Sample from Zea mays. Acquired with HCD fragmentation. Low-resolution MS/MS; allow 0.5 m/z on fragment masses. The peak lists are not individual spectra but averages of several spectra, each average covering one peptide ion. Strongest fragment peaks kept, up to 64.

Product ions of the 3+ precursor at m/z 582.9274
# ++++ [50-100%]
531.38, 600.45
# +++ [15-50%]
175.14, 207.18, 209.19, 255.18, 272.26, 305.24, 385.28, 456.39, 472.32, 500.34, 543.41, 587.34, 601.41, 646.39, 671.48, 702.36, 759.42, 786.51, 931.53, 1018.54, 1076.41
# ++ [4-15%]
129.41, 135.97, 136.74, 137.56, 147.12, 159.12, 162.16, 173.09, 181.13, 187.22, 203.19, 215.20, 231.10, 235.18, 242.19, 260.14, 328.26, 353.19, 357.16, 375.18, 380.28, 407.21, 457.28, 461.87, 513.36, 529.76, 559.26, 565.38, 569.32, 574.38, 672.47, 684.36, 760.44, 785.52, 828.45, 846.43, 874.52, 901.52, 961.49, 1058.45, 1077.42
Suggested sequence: HASGFSDGSDDAGSALPR, 0.99
PTMs: none
Chemical formula: C71H107N23O29
Calculated monoisotopic mass: 1745.7605 Da
Matched intensity: 60%
Cleavages seen: 15 of 17
Explained peaks:
175.14  y1
272.26  y2
385.28  y3
456.39  y4
543.41  y5
600.45  y6
671.48  y7
786.51  y8
901.52  y9
209.19  b2
353.19  b4
500.34  b5
587.34  b6
702.36  b7
759.42  b8
380.28  b8^2+
846.43  b9
961.49  b10
1076.41  b11
574.38  b12^2+
646.39  b14^2+
255.18  y2-NH3
569.32  b6-H2O
684.36  b7-H2O
828.45  b9-H2O
1058.45  b11-H2O
529.76  b11-H2O^2+
565.38  b12-H2O^2+
181.13  a2
472.32  a5 or b10-H2O^2+
457.28  y4 isotope
601.41  y6 isotope
672.47  y7 isotope
760.44  b8 isotope
1077.42  b11 isotope